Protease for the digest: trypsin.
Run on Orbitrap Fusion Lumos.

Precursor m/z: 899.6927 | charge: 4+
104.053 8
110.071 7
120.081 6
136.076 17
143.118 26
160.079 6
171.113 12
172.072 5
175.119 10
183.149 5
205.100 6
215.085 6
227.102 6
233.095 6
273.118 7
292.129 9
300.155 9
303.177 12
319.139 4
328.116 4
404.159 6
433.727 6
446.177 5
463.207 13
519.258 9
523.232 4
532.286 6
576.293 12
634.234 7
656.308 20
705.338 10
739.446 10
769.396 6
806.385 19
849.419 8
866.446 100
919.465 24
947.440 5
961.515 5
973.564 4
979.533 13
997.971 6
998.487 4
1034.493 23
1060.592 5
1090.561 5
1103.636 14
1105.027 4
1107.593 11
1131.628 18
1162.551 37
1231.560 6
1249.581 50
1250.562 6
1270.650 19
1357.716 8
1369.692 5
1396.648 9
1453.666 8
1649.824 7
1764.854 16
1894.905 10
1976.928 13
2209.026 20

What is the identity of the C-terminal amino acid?
Arginine [R].

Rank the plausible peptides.
GIELAVRPHSAPEYEDETMTVYQIPIHSEQR, probability 99%

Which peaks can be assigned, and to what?
* 104.053 = imm. M
* 110.071 = imm. H
* 136.076 = imm. Y
* 143.118 = a2
* 171.113 = b2
* 175.119 = y1
* 205.100 = TM-28 internal
* 215.085 = TM-18 internal
* 227.102 = PE internal
* 233.095 = TM internal
* 292.129 = YQ internal
* 300.155 = b3
* 303.177 = y2
* 433.727 = y7(2+)
* 519.258 = y4
* 634.234 = PEYED internal
* 656.308 = y5
* 739.446 = b7
* 769.396 = y6
* 849.419 = y7-17
* 866.446 = y7
* 947.440 = b17(2+)
* 961.515 = y8-18
* 973.564 = b9
* 979.533 = y8
* 997.971 = b18(2+)
* 1060.592 = b10
* 1090.561 = y9-17
* 1103.636 = a11
* 1105.027 = b20-18(2+)
* 1107.593 = y9
* 1131.628 = b11
* 1270.650 = y10
* 1357.716 = b13
* 1649.824 = b15
* 1764.854 = b16
* 1976.928 = b18-18
* 2209.026 = b20-18

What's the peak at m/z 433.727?
m/z 433.727 is identified as y7(2+), representing the last 7 residues (PIHSEQR), charge 2+.

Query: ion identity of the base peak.
The peak at m/z 866.446 belongs to y7, i.e. the last 7 residues (PIHSEQR), charge 1+.

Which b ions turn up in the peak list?
b2, b3, b7, b9, b10, b11, b13, b15, b16, b17 and b18.